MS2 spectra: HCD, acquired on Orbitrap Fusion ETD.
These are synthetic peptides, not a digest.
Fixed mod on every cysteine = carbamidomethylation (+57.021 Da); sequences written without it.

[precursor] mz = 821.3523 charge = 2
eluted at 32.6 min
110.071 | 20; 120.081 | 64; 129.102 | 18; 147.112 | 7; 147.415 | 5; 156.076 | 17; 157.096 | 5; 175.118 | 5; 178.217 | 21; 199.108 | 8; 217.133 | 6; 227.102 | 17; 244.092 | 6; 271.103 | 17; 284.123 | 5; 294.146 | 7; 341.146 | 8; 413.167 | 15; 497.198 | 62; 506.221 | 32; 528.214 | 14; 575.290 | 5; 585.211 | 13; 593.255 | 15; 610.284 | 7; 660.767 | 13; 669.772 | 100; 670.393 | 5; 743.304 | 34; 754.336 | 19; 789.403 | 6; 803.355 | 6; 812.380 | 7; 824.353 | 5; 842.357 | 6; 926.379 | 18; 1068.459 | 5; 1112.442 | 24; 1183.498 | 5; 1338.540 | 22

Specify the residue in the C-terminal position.
H (histidine).

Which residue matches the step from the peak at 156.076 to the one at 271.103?
With a residue mass of 115.027, aspartate (D) matches the gap of 115.027.

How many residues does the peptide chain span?
The peptide is 16 residues long.

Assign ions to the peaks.
156.076 y1 | 271.103 y2 | 497.198 y4 | 610.284 y5 | 754.336 y7 | 926.379 y9 | 528.214 y10(2+) | 1112.442 y11 | 1338.540 y13 | 669.772 y13(2+) | 743.304 y14(2+) | 157.096 b2 | 660.767 y13-H2O(2+) | 129.102 a2 | 199.108 PE-CO internal | 227.102 PE internal | 244.092 GEG internal | 284.123 PEG internal | 413.167 PEGE internal | 585.211 PEGEGD internal | 110.071 Imm-H | 120.081 Imm-F

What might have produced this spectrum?
GVFPEGEGDGSLPEDH, probability 0.99

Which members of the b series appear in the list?
b2.

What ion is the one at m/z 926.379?
The signal at m/z 926.379 corresponds to y9, namely the last 9 residues (GDGSLPEDH), charge 1+.

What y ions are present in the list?
y1, y2, y4, y5, y7, y9, y10, y11, y13 and y14.